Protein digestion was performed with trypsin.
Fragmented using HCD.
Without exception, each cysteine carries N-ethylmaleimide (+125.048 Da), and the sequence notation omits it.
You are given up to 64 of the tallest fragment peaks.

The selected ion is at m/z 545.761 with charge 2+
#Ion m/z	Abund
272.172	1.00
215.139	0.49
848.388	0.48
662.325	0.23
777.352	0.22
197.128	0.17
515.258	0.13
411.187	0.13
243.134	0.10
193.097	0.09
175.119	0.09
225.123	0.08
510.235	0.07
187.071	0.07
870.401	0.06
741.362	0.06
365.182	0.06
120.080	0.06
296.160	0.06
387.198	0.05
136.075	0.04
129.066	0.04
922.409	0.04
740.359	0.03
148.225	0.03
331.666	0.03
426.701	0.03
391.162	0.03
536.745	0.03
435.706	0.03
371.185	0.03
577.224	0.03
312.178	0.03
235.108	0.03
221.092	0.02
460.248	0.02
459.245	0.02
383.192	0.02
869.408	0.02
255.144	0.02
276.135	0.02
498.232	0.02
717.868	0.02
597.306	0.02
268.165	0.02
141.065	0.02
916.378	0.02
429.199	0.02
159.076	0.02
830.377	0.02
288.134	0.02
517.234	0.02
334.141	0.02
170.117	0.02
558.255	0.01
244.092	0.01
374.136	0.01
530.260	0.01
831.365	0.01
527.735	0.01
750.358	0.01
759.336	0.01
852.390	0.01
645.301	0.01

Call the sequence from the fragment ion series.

Precursor m/z 545.761 at 2+ works out to 1089.507 Da neutral mass.

The y series is read from the C-terminus and starts from water plus a proton (19.018):
y1 175.119: +156.101 = R
y2 272.172: +97.053 = P
y3 387.198: +115.026 = D
y4 515.258: +128.060 = Q
y5 662.325: +147.067 = F
y6 777.352: +115.027 = D
y7 848.388: +71.036 = A
How far from the last y ion to MH+? 242.13 = a gap (could be E + L/I, or K + N, in either order)

Start at 1.007 (a proton) and follow the b series from the N-terminus:
b2 243.134: +242.127 = a gap (could be E + L/I, or K + N, in either order)
b 429.199: +186.065 = a gap (could be W, or A + D, or E + G, in either order)

That gives <242.127>ADFQDPR; these steps do not settle the rest.

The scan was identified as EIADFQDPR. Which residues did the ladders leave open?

EI weighs 242.127, for the gap of 242.127.
Calculated mass 1089.509 Da; observed 1089.507 Da.

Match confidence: confident, 99%
Fragment matches: 120.080 is immonium F, 159.076 is int AD-CO, 175.119 is y1+, 187.071 is int AD, 215.139 is a2+, 225.123 is b2-H2O+, 243.134 is b2+, 244.092 is int QD, 255.144 is y2-NH3+, 272.172 is y2+, 276.135 is int FQ, 296.160 is b3-H2O+, 331.666 is y5++, 334.141 is int ADF, 387.198 is y3+, 391.162 is int DFQ, 411.187 is b4-H2O+, 429.199 is b4+, 498.232 is y4-NH3+, 515.258 is y4+, 558.255 is b5-H2O+, 645.301 is y5-NH3+, 662.325 is y5+, 759.336 is y6-H2O+, 777.352 is y6+, 830.377 is y7-H2O+, 831.365 is y7-NH3+, 848.388 is y7+